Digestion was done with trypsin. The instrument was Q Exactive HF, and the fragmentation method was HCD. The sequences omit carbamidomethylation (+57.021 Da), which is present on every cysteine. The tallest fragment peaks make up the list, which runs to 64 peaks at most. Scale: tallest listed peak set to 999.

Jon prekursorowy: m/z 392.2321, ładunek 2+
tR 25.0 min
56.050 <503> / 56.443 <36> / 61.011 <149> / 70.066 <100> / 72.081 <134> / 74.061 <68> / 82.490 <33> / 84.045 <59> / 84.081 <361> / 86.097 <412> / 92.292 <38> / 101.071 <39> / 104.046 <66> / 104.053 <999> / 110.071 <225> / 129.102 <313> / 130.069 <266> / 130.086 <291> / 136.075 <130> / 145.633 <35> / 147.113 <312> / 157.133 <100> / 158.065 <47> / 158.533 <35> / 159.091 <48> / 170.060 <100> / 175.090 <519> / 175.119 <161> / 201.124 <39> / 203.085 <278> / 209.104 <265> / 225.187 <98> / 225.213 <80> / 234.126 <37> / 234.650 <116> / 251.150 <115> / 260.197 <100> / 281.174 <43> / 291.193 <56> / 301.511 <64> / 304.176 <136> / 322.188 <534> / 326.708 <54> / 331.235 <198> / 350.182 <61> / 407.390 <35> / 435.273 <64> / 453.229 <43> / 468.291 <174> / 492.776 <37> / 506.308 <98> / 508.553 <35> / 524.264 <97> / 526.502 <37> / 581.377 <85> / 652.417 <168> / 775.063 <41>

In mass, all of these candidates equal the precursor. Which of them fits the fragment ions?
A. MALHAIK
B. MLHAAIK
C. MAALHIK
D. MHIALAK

MALHAIK, choice A. In terms of matched b and y ions, the counts are 12 for A, 7 for B, 8 for C and 5 for D.

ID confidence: 99%
Identified fragments:
| m/z | ion |
|---|---|
| 104.05 | imm(M) |
| 322.19 | int(ALH) |
| 175.09 | a2 |
| 86.10 | imm(L/I) |
| 84.08 | imm(K-NH3) |
| 129.10 | y1-H2O |
| 147.11 | y1 |
| 130.09 | y1-NH3 |
| 203.09 | b2 |
| 209.10 | int(HA) |
| 110.07 | imm(H) |
| 331.24 | y3 |
| 468.29 | y4 |
| 652.42 | y6 |
| 234.65 | y4++ |
| 251.15 | int(LH) |
| 260.20 | y2 |
| 524.26 | b5 |
| 581.38 | y5 |
| 435.27 | int(LHAI) |
| 291.19 | y5++ |
| 326.71 | y6++ |
| 453.23 | b4 |